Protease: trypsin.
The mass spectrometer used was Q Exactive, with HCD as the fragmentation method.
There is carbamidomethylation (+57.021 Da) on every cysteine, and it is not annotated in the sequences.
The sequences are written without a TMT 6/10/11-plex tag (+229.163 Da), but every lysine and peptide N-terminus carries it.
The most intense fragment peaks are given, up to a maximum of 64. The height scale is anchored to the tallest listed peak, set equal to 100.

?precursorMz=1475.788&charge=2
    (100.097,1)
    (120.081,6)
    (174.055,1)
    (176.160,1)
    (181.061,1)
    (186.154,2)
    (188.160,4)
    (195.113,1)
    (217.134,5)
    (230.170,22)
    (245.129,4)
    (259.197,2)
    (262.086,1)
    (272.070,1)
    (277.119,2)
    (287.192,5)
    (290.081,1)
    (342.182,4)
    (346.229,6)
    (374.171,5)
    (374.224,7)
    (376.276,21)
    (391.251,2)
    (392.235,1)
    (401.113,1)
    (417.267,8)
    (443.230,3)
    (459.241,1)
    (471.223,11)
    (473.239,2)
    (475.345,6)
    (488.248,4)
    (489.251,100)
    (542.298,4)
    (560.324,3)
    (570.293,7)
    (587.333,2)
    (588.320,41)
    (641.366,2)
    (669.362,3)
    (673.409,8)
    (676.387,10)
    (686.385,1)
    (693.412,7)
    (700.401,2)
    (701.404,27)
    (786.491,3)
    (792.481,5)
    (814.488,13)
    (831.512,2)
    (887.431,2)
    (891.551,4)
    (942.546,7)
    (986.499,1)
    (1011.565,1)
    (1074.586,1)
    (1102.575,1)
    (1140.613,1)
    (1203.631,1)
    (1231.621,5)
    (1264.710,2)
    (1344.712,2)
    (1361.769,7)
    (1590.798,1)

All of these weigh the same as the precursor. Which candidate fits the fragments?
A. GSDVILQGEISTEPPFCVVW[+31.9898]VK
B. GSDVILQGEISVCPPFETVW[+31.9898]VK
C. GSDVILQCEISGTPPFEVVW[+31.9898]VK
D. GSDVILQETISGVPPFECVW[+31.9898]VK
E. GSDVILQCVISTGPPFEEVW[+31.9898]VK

Option C, GSDVILQCEISGTPPFEVVW[+31.9898]VK.

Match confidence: very likely, 90%
Matched peaks:
m/z 120.081: imm(F)
m/z 195.113: PP internal
m/z 217.134: PF-CO internal
m/z 230.170: tag ion
m/z 245.129: PF internal
m/z 259.197: a1
m/z 262.086: CE-CO internal
m/z 272.070: CE-H2O internal
m/z 277.119: FE internal
m/z 287.192: b1
m/z 290.081: CE internal
m/z 342.182: PPF internal
m/z 346.229: a2
m/z 374.171: PFE internal
m/z 374.224: b2
m/z 376.276: y1
m/z 443.230: TPPF internal
m/z 471.223: PPFE internal
m/z 473.239: PFEV internal
m/z 475.345: y2
m/z 489.251: b3
m/z 560.324: a4
m/z 570.293: PPFEV internal
m/z 588.320: b4
m/z 669.362: PPFEVV internal
m/z 673.409: a5
m/z 676.387: y3-NH3
m/z 693.412: y3
m/z 701.404: b5
m/z 786.491: a6
m/z 792.481: y4
m/z 814.488: b6
m/z 891.551: y5
m/z 942.546: b7
m/z 1074.586: a8
m/z 1102.575: b8
m/z 1203.631: a9
m/z 1231.621: b9
m/z 1264.710: y8
m/z 1344.712: b10
m/z 1361.769: y9